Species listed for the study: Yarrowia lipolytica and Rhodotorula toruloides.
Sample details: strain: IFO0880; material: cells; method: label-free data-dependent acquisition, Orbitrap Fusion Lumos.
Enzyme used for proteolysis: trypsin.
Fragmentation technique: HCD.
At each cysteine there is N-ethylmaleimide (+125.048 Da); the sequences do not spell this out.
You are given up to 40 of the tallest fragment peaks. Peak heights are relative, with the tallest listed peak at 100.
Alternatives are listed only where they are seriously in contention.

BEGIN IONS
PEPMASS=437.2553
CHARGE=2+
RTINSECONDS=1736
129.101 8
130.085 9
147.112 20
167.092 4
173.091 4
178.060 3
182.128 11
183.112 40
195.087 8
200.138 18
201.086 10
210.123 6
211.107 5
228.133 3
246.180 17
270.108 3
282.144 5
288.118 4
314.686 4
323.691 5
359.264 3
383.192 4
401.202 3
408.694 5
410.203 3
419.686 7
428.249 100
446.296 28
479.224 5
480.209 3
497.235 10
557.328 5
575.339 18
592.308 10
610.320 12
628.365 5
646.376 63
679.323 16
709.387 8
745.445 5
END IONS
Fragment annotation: [(147.112, "y1"), (246.180, "y2"), (359.264, "y3"), (446.296, "y4"), (575.339, "y5"), (646.376, "y6"), (323.691, "y6++"), (745.445, "y7"), (228.133, "b2"), (129.101, "y1-H2O"), (130.085, "y1-NH3"), (557.328, "y5-H2O"), (628.365, "y6-H2O"), (314.686, "y6-H2O++"), (210.123, "b2-H2O"), (211.107, "b2-NH3"), (282.144, "b3-NH3"), (410.203, "b4-H2O"), (497.235, "b5-H2O"), (610.320, "b6-H2O"), (709.387, "b7-H2O"), (200.138, "a2"), (428.249, "p-H2O++"), (173.091, "internal AE-CO"), (201.086, "internal AE"), (270.108, "internal AES-H2O"), (288.118, "internal AES"), (401.202, "internal AESI")]
Best hit: QVAESIVK
How sure: 0.99
Formula: C38H68N10O13
Theoretical neutral mass: 872.4967 Da
Share of listed intensity explained: 77%
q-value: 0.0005
Observed mass: 872.496 Da